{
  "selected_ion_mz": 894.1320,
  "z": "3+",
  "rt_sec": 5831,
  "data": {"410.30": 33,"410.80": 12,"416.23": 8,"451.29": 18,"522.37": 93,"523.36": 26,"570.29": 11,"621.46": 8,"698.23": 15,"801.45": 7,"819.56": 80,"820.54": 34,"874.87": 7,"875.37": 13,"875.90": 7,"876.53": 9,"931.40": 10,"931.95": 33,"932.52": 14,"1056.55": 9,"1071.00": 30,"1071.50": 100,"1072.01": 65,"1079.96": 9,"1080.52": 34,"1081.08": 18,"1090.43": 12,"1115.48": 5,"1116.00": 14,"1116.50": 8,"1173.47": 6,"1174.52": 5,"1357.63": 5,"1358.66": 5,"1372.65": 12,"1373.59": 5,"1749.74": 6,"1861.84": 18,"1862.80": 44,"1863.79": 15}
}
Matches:
1. NAADVVSDQSWLADEFIPTVAK[+304.2071]: 0.90
Chemical formula: C114[13C]7H187N27[15N]2O39
Theoretical neutral mass: 2679.3717 Da
Mass error: +0.9 ppm
Protein match: Malate dehydrogenase (mdh, A0A291QDZ5)
Position in protein: 205-226
Taxon: Streptomyces formicae
Precursor neutral mass: 2679.374 Da
Ions assigned:
410.30,y5^2
451.29,y1
522.37,y2
523.36,y2 isotope
570.29,b6
621.46,y3
698.23,y10^2
819.56,y5
820.54,y5 isotope
875.37,b16^2
931.40,b17^2
932.52,y6
1056.55,y16^2
1071.50,b20-18^2
1079.96,b20^2
1116.00,b21^2
1173.47,b11
1174.52,b11 isotope
1357.63,b13
1358.66,b13 isotope
1861.84,b17

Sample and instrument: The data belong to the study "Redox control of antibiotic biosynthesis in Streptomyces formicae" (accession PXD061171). The origin of the sample is Streptomyces formicae. Experimental condition: material: whole-cell biomass; medium: SFM agar; time: 5 days growth. Proteolytic enzyme: trypsin. Instrument: Orbitrap Eclipse (fragmentation by CID). Low-resolution MS/MS; allow 0.5 m/z on fragment masses.